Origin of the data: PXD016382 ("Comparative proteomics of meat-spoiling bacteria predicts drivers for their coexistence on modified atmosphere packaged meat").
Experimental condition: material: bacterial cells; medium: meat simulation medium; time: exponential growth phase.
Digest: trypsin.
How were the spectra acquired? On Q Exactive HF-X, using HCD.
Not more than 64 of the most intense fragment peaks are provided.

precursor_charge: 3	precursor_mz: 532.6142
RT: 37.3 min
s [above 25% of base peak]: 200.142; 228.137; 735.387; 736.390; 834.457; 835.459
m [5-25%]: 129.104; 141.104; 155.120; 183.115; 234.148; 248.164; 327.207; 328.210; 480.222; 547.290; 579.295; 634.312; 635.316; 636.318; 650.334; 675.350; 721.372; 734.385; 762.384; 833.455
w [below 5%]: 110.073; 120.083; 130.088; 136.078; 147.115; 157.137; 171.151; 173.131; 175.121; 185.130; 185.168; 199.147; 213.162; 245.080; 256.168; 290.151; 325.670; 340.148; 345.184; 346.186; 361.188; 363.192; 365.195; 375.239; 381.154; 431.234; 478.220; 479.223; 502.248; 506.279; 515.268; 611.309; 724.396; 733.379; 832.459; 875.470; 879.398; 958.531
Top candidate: HDQVVAAISQGDTVR, probability 99%
PTMs: none
Elemental formula: C66H110N22O24
Error: +9.0 ppm
Backbone bonds with an ion: 10 of 14
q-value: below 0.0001
Measured neutral mass: 1594.821 Da
Matched peaks: 175.12 -> y1; 375.24 -> y3; 547.29 -> y5; 675.35 -> y6; 762.38 -> y7; 875.47 -> y8; 381.15 -> b3; 480.22 -> b4; 579.30 -> b5; 290.15 -> b5 2+; 650.33 -> b6; 325.67 -> b6 2+; 721.37 -> b7; 361.19 -> b7 2+; 834.46 -> b8; 611.31 -> b12 2+; 110.07 -> immonium H